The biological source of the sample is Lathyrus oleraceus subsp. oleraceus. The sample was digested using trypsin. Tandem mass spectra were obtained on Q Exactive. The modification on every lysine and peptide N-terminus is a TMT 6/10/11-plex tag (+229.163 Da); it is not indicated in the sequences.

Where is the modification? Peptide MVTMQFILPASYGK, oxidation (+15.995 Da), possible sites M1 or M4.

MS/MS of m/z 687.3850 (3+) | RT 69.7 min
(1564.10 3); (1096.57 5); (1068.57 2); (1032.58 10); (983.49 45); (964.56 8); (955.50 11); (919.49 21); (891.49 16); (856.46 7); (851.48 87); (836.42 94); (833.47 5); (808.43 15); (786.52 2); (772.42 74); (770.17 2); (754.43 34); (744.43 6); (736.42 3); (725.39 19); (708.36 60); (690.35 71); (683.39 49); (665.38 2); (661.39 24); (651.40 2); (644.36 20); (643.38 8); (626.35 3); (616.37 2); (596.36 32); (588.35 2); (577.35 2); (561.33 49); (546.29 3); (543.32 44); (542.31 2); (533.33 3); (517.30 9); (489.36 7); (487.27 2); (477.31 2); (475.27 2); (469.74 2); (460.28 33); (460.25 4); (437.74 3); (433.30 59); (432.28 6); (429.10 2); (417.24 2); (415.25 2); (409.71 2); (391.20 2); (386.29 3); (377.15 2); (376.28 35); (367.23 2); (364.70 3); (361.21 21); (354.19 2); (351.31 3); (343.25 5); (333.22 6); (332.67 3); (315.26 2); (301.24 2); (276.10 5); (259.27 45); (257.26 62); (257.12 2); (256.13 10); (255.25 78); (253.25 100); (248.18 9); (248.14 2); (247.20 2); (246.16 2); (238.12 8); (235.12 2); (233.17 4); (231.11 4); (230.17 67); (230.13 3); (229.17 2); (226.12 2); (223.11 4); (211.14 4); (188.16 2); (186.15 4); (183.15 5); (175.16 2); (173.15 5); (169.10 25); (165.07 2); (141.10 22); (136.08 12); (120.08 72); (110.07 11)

It sits on M4: MVTM[Oxidation]QFILPASYGK. Take b1 at 361.21, b2 at 460.28 and b3 at 561.33: this evidence fits M4 and not M1.

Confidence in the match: very strong, 99%
Identified fragments:
mz,ion
120.08,immonium F
136.08,immonium Y
141.10,int PA-28
169.10,int PA
183.15,int LP-28
211.14,int LP
230.17,tag ion
238.12,int PAS-18
256.13,int PAS
276.10,int M[Oxidation]Q
333.22,a1
361.21,b1
376.28,y1
377.15,int TM[Oxidation]Q
417.24,y6-18^2
432.28,a2
433.30,y2
460.28,b2
533.33,a3
543.32,b3-18
561.33,b3
596.36,y3
644.36,b4-64
665.38,y4-18
683.39,y4
690.35,b4-18
708.36,b4
736.42,y5-18
754.43,y5
772.42,b5-64
808.43,a5
833.47,y6-18
836.42,b5
851.48,y6
919.49,b6-64
955.50,a6
964.56,y7
983.49,b6
1032.58,b7-64
1096.57,b7